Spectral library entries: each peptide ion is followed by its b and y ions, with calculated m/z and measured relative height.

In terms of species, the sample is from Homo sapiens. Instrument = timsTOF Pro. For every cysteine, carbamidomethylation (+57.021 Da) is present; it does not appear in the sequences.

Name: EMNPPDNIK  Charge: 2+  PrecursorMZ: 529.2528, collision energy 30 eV
374.240 44 y3
489.267 37 y4
586.320 100 y5
683.372 30 y6
797.415 36 y7

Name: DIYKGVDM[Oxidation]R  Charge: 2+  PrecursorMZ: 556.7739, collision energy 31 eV
437.181 36 y3
536.250 45 y4
577.298 81 b5
593.271 46 y5
676.366 100 b6
884.429 34 y7

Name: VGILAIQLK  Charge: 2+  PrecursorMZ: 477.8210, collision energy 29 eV
260.197 70 y2
388.255 100 y3
501.340 65 y4
572.377 67 y5
685.461 86 y6
798.545 45 y7
855.566 56 y8

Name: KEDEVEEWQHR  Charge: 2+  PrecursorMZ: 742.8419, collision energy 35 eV
312.178 84 y2
373.172 38 b3
601.283 69 b5
626.316 58 y4
755.358 58 y5
859.368 52 b7
884.401 36 y6
983.469 85 y7
1227.539 100 y9
1356.582 58 y10